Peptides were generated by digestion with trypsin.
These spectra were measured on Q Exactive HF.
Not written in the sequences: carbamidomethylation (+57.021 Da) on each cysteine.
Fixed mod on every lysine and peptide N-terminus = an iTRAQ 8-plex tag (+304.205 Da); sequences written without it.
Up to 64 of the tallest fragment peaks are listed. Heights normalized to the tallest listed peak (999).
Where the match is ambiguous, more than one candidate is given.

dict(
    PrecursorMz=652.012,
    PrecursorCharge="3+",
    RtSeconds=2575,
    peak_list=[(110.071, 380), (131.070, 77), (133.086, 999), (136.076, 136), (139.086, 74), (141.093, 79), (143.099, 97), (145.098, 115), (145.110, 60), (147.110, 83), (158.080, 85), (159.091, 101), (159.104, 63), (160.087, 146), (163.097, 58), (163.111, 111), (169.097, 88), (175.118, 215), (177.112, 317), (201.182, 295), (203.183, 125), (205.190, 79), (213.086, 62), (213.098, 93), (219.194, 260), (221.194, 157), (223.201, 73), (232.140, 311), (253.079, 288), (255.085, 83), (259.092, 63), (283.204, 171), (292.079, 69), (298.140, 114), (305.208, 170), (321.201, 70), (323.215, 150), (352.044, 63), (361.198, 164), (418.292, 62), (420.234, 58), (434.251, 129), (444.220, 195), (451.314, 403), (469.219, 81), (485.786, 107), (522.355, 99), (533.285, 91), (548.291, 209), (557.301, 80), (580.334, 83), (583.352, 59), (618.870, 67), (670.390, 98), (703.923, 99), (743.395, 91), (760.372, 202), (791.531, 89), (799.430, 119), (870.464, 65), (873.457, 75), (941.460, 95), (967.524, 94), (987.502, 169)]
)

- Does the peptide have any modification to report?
  No reportable modification.

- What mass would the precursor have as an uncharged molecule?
  Result 1953.014 Da; calc: (m/z − 1.00728) × 3.

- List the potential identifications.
  ENPDLNPAEIIPDGR (99%)

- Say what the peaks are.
  y1 (175.12), y2 (232.14), y4 (444.22), y5 (557.30), y6 (670.39), y7 (799.43), y8 (870.46), y9 (967.52), b1 (434.25), b2 (548.29), b4 (760.37), b5 (873.46), b6 (987.50), int PAE (298.14)

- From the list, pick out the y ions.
  y1, y2, y4, y5, y6, y7, y8 and y9.